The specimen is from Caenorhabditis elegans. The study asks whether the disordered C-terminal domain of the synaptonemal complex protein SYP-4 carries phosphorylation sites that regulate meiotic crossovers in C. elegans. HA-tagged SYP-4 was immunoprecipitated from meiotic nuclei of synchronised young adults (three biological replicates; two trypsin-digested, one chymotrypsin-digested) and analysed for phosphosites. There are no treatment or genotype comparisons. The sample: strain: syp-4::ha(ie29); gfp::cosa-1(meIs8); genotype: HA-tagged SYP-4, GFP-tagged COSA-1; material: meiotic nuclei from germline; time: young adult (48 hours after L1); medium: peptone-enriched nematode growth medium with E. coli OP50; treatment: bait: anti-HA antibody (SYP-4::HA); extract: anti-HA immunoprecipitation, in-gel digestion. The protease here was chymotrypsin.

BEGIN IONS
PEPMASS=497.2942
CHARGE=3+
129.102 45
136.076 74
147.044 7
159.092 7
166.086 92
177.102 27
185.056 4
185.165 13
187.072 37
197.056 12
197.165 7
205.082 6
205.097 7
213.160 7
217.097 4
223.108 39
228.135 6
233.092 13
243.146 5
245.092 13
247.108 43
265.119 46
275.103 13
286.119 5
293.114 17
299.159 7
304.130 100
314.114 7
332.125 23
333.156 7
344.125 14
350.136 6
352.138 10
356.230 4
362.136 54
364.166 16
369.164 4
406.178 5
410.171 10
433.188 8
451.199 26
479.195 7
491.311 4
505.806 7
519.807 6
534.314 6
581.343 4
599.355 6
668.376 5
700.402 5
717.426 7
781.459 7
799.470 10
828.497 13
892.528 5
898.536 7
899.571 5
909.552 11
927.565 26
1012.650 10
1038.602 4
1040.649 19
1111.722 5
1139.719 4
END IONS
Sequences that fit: {"KINKDTKVIVQGF": "high"}
PTMs: none | Elemental formula: C68H116N18O19 | Monoisotopic mass: 1488.8664 Da | Explained intensity: 25% | Species: Caenorhabditis elegans | Observed mass: 1488.861 Da
What each peak is: 166.086 -> y1, 223.108 -> y2, 927.565 -> b8, 1040.649 -> b9, 828.497 -> b7, 909.552 -> b8-H2O, 1012.650 -> a9, 333.156 -> y3-H2O, 205.097 -> y2-H2O, 599.355 -> b5, 700.402 -> b6, 1111.722 -> a10, 899.571 -> a8, 581.343 -> b5-H2O, 356.230 -> b3, 1139.719 -> b10